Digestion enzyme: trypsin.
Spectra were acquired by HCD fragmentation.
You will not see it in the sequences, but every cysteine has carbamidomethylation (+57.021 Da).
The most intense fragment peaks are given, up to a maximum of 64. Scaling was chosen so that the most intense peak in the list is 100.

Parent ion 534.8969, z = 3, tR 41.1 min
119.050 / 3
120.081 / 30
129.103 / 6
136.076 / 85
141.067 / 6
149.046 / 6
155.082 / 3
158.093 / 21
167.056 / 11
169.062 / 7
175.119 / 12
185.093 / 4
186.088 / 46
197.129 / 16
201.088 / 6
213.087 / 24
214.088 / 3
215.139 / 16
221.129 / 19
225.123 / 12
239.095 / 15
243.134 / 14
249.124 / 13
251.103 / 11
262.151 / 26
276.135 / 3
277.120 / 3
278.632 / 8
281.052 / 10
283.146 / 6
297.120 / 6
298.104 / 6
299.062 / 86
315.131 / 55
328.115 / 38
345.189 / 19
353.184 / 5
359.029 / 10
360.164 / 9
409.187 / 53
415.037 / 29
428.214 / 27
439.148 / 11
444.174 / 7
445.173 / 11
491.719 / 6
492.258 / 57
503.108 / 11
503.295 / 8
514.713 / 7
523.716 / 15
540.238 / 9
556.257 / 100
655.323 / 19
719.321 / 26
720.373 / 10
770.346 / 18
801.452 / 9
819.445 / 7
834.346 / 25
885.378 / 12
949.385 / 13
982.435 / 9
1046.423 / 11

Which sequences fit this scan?
  NAEIEPDDYFM[Oxidation]SR: 0.99

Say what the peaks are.
175.119 → y1
262.151 → y2
409.187 → y3
556.257 → y4
278.632 → y4^2
719.321 → y5
360.164 → y5^2
834.346 → y6
1046.423 → y8
523.716 → y8^2
186.088 → b2
315.131 → b3
428.214 → b4
345.189 → y3-CH4SO
492.258 → y4-CH4SO
655.323 → y5-CH4SO
770.346 → y6-CH4SO
885.378 → y7-CH4SO
982.435 → y8-CH4SO
491.719 → y8-CH4SO^2
514.713 → y8-H2O^2
169.062 → b2-NH3
297.120 → b3-H2O
298.104 → b3-NH3
158.093 → a2
185.093 → int PD-CO
201.088 → int AE
213.087 → int PD
215.139 → int EI-CO
225.123 → int EI-H2O
243.134 → int EI
328.115 → int PDD
120.081 → immonium F
136.076 → immonium Y